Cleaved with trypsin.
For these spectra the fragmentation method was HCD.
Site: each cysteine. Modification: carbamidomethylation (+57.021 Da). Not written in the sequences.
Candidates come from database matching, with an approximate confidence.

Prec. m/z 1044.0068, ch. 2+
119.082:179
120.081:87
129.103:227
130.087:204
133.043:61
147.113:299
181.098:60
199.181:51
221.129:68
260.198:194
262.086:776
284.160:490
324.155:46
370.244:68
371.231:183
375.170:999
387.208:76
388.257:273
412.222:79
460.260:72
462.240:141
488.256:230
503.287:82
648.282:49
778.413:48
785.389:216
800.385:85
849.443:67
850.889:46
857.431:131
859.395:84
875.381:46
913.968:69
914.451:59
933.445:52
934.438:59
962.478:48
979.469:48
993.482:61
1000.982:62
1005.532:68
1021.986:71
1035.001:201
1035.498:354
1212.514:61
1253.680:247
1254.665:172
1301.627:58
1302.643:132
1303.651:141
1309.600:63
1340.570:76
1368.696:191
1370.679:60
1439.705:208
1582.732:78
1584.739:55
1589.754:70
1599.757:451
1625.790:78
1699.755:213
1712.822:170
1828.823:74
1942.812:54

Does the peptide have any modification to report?
No modifications to list.

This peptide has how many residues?
Its length is 18 residues.

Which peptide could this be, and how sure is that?
  TCLICADTFRAGAFDQLK [99%]

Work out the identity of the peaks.
120.081 -> imm. F, 129.103 -> y1-H2O, 130.087 -> y1-NH3, 133.043 -> imm. C(cam), 147.113 -> y1, 260.198 -> y2, 262.086 -> b2, 370.244 -> y3-H2O, 371.231 -> y3-NH3, 375.170 -> b3, 387.208 -> internal-CLI, 388.257 -> y3, 460.260 -> a4, 488.256 -> b4, 503.287 -> y4, 648.282 -> b5, 778.413 -> y7, 800.385 -> y14++, 849.443 -> y8, 993.482 -> y17++, 1005.532 -> y9, 1035.001 -> precursor-H2O++, 1035.498 -> precursor-NH3++, 1253.680 -> y11, 1309.600 -> b11, 1368.696 -> y12, 1439.705 -> y13, 1582.732 -> y14-NH3, 1584.739 -> b14, 1599.757 -> y14, 1699.755 -> b15, 1712.822 -> y15

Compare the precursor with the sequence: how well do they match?
Compared with the calculated m/z (1044.0061), the error amounts to +0.7 ppm.

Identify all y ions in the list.
y1, y2, y3, y4, y7, y8, y9, y11, y12, y13, y14, y15 and y17.

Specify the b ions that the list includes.
b2, b3, b4, b5, b11, b14 and b15.

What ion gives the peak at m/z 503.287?
m/z 503.287 is labelled y4, which refers to the last 4 residues (DQLK), charge 1+.